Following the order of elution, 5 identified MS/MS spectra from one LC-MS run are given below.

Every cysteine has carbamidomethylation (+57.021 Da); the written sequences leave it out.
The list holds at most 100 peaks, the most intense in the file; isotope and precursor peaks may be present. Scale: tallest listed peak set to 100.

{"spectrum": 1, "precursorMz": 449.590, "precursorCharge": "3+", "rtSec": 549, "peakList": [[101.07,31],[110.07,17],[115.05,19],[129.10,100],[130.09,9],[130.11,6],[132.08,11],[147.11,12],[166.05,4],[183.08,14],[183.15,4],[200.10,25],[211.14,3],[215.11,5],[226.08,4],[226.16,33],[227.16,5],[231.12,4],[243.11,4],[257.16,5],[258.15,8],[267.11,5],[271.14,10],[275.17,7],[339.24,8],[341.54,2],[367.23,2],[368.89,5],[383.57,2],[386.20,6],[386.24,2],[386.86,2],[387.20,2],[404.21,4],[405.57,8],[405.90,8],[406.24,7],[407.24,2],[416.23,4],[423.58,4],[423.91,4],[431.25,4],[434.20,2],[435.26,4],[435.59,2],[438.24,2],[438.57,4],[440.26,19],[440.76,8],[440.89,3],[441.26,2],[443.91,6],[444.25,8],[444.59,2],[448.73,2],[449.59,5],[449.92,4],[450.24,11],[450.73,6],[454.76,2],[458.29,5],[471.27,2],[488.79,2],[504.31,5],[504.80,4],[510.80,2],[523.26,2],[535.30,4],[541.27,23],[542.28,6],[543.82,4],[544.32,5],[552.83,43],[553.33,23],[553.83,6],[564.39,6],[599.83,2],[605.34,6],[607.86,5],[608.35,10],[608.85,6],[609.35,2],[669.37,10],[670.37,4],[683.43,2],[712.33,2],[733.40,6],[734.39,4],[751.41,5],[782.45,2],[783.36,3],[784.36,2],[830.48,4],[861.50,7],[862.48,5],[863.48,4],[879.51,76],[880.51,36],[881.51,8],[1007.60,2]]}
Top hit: [+43.0058]-AQPKPLKHEQK [0.99]
Explained peaks: 101.07 -> imm Q, 110.07 -> imm H, 115.05 -> b(1), 129.10 -> y(1)-H2O, 130.09 -> y(1)-NH3, 130.11 -> y(1)-H2O+i, 147.11 -> y(1), 183.15 -> internal PL-CO, 211.14 -> internal PL, 215.11 -> a(2), 226.08 -> b(2)-NH3, 226.16 -> internal PK, 227.16 -> internal PK+i, 243.11 -> b(2), 257.16 -> y(2)-H2O, 258.15 -> y(2)-NH3, 267.11 -> internal HE, 271.14 -> y(4)(2+), 275.17 -> y(2), 339.24 -> internal KPL, 368.89 -> y(9)(3+), 386.20 -> y(3)-H2O, 404.21 -> y(3), 431.25 -> y(7)-H2O(2+), 440.26 -> y(7)(2+), 440.76 -> y(7)(2+)+i, 441.26 -> y(7)(2+)+2i, 443.91 -> precursor-NH3(3+), 444.25 -> precursor-NH3(3+)+i, 444.59 -> precursor-NH3(3+)+2i, 449.59 -> precursor(3+), 449.92 -> precursor(3+)+i, 504.31 -> y(8)(2+), 504.80 -> y(8)(2+)+i, 523.26 -> y(4)-H2O, 541.27 -> y(4), 542.28 -> y(4)+i, 543.82 -> y(9)-H2O(2+), 544.32 -> y(9)-NH3(2+), 552.83 -> y(9)(2+), 553.33 -> y(9)(2+)+i, 553.83 -> y(9)(2+)+2i, 564.39 -> internal PKPLK, 605.34 -> internal PLKHE, 607.86 -> y(10)-H2O(2+), 608.35 -> y(10)-NH3(2+), 608.85 -> y(10)-NH3(2+)+i, 609.35 -> y(10)-NH3(2+)+2i, 669.37 -> y(5), 670.37 -> y(5)+i, 733.40 -> internal PLKHEQ, 734.39 -> internal PLKHEQ+i, 782.45 -> y(6), 861.50 -> y(7)-H2O, 862.48 -> y(7)-NH3, 863.48 -> y(7)-NH3+i, 879.51 -> y(7), 880.51 -> y(7)+i, 881.51 -> y(7)+2i, 1007.60 -> y(8)

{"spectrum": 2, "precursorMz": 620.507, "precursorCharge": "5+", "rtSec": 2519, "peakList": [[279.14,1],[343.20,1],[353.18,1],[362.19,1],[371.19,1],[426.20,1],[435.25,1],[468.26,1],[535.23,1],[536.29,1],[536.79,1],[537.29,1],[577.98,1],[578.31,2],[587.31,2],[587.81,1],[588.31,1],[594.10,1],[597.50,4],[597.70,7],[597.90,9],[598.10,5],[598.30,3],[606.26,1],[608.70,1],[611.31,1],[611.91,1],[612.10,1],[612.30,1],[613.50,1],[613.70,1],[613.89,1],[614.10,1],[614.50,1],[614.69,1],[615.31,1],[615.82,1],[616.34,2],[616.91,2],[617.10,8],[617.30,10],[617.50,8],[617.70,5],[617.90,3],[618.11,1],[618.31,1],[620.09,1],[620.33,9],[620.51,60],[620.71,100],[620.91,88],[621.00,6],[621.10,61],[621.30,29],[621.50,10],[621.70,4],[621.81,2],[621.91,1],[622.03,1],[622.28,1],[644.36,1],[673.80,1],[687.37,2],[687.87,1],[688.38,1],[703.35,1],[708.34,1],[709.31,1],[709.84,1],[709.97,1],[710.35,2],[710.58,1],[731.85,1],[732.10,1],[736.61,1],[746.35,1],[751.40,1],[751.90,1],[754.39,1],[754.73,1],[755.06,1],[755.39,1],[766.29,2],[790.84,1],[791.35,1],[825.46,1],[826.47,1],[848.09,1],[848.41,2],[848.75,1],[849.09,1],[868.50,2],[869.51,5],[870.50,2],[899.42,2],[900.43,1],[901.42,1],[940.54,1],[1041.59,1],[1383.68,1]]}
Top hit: DRERPMYGRDSAYQSITHYRPVSASR [0.90]
Explained peaks: 279.14 -> b(4)(2+), 426.20 -> b(10)(3+), 468.26 -> y(8)(2+), 587.31 -> y(10)(2+), 587.81 -> y(10)(2+)+i, 588.31 -> y(10)(2+)+2i, 597.50 -> y(25)(5+), 597.70 -> y(25)(5+)+i, 597.90 -> y(25)(5+)+2i, 598.10 -> y(25)(5+)+3i, 616.34 -> y(6), 616.91 -> precursor-H2O(5+), 617.10 -> precursor-NH3(5+), 617.30 -> precursor-NH3(5+)+i, 617.50 -> precursor-NH3(5+)+2i, 617.70 -> precursor-NH3(5+)+3i, 620.51 -> precursor(5+), 620.71 -> precursor(5+)+i, 620.91 -> precursor(5+)+2i, 621.10 -> precursor(5+)+3i, 673.80 -> b(11)-NH3(2+), 687.37 -> y(12)(2+), 687.87 -> y(12)(2+)+i, 688.38 -> y(12)(2+)+2i, 709.31 -> b(12)-NH3(2+), 751.40 -> y(13)(2+), 751.90 -> y(13)(2+)+i, 790.84 -> b(13)-NH3(2+), 848.09 -> y(22)(3+), 848.41 -> y(22)(3+)+i, 848.75 -> y(22)(3+)+2i, 1383.68 -> b(23)(2+)

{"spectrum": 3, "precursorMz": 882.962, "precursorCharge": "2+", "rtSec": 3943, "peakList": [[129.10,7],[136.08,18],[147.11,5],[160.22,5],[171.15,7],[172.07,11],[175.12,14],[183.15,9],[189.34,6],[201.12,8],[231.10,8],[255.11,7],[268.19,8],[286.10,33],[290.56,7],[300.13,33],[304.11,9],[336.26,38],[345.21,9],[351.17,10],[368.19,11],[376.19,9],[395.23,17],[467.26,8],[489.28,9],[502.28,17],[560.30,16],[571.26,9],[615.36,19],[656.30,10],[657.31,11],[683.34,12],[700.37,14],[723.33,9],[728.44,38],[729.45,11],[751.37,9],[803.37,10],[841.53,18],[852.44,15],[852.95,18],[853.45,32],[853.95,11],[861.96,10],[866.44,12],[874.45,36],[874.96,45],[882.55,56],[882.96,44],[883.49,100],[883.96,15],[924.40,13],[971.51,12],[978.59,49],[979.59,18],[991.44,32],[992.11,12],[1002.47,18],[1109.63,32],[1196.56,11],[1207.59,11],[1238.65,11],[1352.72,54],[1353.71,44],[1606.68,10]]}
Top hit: [+43.0058]-QQINEMHLLIQQAR [0.99]
Explained peaks: 172.07 -> b(1), 175.12 -> y(1), 300.13 -> b(2), 502.28 -> y(4), 615.36 -> y(5), 656.30 -> b(5), 728.44 -> y(6), 841.53 -> y(7), 874.45 -> precursor-NH3(2+), 882.96 -> precursor(2+), 924.40 -> b(7), 978.59 -> y(8), 979.59 -> y(8)+i, 1109.63 -> y(9), 1238.65 -> y(10), 1352.72 -> y(11), 1353.71 -> y(11)+i

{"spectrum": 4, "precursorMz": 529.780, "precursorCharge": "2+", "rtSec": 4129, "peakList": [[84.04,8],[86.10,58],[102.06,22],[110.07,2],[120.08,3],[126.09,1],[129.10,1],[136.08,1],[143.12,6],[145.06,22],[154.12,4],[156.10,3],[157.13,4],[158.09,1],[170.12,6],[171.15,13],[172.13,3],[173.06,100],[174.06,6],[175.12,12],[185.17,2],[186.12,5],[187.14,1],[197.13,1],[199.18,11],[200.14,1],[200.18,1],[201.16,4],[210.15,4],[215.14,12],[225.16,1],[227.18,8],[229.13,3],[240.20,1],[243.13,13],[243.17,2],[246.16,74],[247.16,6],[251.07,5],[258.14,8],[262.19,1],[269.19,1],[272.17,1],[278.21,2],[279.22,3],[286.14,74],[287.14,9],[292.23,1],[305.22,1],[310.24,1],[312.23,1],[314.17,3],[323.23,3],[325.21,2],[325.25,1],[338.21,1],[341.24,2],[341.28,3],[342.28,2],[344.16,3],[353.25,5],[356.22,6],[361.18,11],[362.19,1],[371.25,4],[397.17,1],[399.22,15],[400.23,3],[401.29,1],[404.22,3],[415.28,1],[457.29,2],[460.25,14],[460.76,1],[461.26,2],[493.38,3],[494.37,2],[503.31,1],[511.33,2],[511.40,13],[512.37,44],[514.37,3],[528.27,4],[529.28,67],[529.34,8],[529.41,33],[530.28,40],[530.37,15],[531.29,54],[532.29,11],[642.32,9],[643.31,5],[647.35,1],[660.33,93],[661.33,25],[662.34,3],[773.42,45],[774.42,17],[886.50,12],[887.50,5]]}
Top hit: [+43.0058]-ELLEAVDAR [0.99]
Explained peaks: 84.04 -> imm E-H2O, 86.10 -> imm L/I, 102.06 -> imm E, 145.06 -> a(1), 158.09 -> y(1)-NH3, 173.06 -> b(1), 174.06 -> b(1)+i, 175.12 -> y(1), 199.18 -> internal LL-CO, 200.18 -> internal LL-CO+i, 215.14 -> internal LE-CO, 227.18 -> internal LL, 229.13 -> y(2)-NH3, 243.13 -> internal LE, 246.16 -> y(2), 247.16 -> y(2)+i, 258.14 -> a(2), 286.14 -> b(2), 287.14 -> b(2)+i, 314.17 -> internal LEA, 338.21 -> internal LLE-H2O, 344.16 -> y(3)-NH3, 356.22 -> internal LLE, 361.18 -> y(3), 362.19 -> y(3)+i, 399.22 -> b(3), 400.23 -> b(3)+i, 460.25 -> y(4), 461.26 -> y(4)+i, 642.32 -> y(6)-H2O, 660.33 -> y(6), 661.33 -> y(6)+i, 662.34 -> y(6)+2i, 773.42 -> y(7), 774.42 -> y(7)+i, 886.50 -> y(8), 887.50 -> y(8)+i

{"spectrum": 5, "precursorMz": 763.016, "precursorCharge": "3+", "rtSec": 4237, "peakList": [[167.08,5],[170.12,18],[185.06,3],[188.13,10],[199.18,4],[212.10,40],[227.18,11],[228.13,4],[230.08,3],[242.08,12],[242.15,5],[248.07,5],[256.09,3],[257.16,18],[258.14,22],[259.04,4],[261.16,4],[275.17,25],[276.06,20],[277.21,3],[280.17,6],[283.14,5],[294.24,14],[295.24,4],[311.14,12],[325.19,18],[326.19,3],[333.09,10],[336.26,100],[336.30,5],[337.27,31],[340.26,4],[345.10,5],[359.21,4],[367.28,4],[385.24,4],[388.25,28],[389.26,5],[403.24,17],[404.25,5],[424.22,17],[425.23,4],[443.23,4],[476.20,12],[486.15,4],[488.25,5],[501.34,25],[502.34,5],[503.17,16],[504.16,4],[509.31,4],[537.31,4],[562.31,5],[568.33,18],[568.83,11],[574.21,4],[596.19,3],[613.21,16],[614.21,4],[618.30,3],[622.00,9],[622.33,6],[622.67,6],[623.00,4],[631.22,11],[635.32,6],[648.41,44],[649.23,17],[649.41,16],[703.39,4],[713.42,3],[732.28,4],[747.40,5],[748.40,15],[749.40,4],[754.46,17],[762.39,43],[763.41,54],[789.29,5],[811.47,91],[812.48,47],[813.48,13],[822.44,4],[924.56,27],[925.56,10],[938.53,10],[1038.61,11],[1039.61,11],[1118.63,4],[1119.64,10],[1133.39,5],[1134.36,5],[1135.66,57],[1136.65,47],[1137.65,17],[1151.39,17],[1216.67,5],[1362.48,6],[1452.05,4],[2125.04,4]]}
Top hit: DCGSTGAGTDNDPNIYFLIQK with an M+1 precursor [0.90]
Explained peaks: 199.18 -> internal LI-CO, 212.10 -> internal PN, 227.18 -> internal LI, 228.13 -> internal NI, 230.08 -> internal DN, 242.15 -> internal IQ, 248.07 -> a(2), 257.16 -> y(2)-H2O, 258.14 -> y(2)-NH3, 261.16 -> internal FL, 275.17 -> y(2), 276.06 -> b(2), 283.14 -> internal YF-CO, 311.14 -> internal YF, 325.19 -> internal PNI, 326.19 -> internal PNI+i, 333.09 -> b(3), 345.10 -> internal DND, 388.25 -> y(3), 389.26 -> y(3)+i, 424.22 -> internal IYF, 425.23 -> internal IYF+i, 488.25 -> internal PNIY, 501.34 -> y(4), 502.34 -> y(4)+i, 537.31 -> internal IYFL, 568.33 -> y(9)(2+), 568.83 -> y(9)(2+)+i, 631.22 -> b(7)-H2O, 635.32 -> internal PNIYF, 648.41 -> y(5), 649.23 -> b(7), 649.41 -> y(5)+i, 748.40 -> internal PNIYFL, 789.29 -> b(9)-H2O, 811.47 -> y(6), 812.48 -> y(6)+i, 813.48 -> y(6)+2i, 924.56 -> y(7), 925.56 -> y(7)+i, 1038.61 -> y(8), 1039.61 -> y(8)+i, 1118.63 -> y(9)-NH3, 1119.64 -> y(9)-NH3+i, 1133.39 -> b(12)-H2O, 1134.36 -> b(12)-NH3, 1135.66 -> y(9), 1136.65 -> y(9)+i, 1137.65 -> y(9)+2i, 1151.39 -> b(12), 1362.48 -> b(14)

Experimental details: organism=Homo sapiens. The sample: strain: U2OS; treatment: hydroxyurea; time: 2 h; extract: His10-SUMO-2 conjugate purification (denaturing). The digesting enzyme was trypsin. Fragmentation technique: HCD.